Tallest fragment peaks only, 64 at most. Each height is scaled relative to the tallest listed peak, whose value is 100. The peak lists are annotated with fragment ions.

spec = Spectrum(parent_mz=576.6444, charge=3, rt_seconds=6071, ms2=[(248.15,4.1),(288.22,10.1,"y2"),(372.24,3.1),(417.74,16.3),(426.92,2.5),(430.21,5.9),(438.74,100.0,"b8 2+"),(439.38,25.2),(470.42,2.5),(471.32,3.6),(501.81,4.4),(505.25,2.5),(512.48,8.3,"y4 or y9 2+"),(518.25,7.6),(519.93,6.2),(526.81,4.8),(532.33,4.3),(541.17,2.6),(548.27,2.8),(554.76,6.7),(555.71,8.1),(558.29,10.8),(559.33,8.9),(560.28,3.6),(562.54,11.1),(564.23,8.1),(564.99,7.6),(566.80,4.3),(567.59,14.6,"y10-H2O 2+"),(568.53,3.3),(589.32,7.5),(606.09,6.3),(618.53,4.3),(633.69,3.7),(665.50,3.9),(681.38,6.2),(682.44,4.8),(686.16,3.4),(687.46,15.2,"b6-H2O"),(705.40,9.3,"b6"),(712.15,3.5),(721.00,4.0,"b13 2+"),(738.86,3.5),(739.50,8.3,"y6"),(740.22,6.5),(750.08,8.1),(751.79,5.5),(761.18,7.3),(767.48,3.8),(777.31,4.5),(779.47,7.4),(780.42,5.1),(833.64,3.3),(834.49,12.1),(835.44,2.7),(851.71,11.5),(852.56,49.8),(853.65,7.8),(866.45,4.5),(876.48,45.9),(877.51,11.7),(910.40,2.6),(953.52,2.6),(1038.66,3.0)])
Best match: LDHNPKVANNIHSLR (0.70); alternatively something else (0.30)

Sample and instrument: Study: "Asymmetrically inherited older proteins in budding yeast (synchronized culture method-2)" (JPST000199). Taxon: Saccharomyces cerevisiae. Experimental condition: run type: fraction series; material: mother cells; time: one synchronized cell cycle from virgin G1 cells; fraction: 5. The digestion used trypsin. Instrument for these spectra: LTQ Orbitrap. Fragment m/z values are accurate only to about 0.5.